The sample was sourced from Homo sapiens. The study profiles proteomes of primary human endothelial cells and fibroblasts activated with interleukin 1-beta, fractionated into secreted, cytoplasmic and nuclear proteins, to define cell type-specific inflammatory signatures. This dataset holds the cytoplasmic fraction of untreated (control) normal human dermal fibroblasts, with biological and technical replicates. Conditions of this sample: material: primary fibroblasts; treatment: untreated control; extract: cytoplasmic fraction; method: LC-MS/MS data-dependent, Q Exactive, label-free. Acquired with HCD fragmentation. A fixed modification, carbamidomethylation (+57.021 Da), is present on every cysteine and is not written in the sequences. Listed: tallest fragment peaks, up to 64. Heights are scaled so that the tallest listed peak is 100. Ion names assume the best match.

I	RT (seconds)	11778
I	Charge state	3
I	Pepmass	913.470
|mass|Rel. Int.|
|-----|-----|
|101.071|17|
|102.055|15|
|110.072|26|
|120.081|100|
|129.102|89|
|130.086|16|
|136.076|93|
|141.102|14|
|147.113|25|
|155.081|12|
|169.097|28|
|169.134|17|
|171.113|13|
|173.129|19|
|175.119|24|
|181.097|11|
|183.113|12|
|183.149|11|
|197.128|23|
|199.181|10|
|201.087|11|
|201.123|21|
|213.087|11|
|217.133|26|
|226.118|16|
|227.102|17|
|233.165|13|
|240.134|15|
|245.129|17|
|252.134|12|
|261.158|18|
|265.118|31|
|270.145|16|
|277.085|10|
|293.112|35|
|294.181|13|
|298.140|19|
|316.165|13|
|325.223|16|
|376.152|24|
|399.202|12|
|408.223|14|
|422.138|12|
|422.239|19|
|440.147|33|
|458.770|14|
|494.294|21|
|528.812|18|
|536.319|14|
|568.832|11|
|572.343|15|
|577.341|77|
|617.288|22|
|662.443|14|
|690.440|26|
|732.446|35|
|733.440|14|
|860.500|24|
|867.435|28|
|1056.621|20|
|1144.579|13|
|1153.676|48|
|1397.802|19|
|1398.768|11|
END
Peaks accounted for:
m/z 147.11: y1
m/z 261.16: y2
m/z 408.22: y3
m/z 536.32: y4
m/z 732.45: y6
m/z 860.50: y8
m/z 1056.62: y10
m/z 528.81: y10 2+
m/z 1153.68: y11
m/z 577.34: y11 2+
m/z 1397.80: y13
m/z 293.11: b2
m/z 440.15: b3
m/z 129.10: y1-H2O
m/z 130.09: y1-NH3
m/z 422.24: y8-NH3 2+
m/z 568.83: y11-NH3 2+
m/z 376.15: b3-CH4SO
m/z 422.14: b3-H2O
m/z 265.12: a2
m/z 141.10: PA-CO internal
m/z 169.10: PA internal
m/z 169.13: PV-CO internal
m/z 197.13: PV internal
m/z 201.09: AE internal
m/z 217.13: PF-CO internal
m/z 226.12: GAP internal
m/z 245.13: PF internal
m/z 252.13: TAP-H2O internal
m/z 270.15: TAP internal
m/z 277.09: EM[+15.9949] internal
m/z 294.18: PPV internal
m/z 316.17: PAF internal
m/z 325.22: PVK internal
m/z 102.06: imm. E
m/z 120.08: imm. F
m/z 136.08: imm. Y
What it could be:
1) YEM[+15.9949]PAFTAELTAPFPPVGAPVKFNK	highly likely, 90%
PTMs: oxidation on M3
Monoisotopic mass: 2737.3826 Da
Protein match: Collagen alpha-1(VIII) chain (COL8A1, P27658)
Organism: Homo sapiens
Precursor neutral mass: 2737.388 Da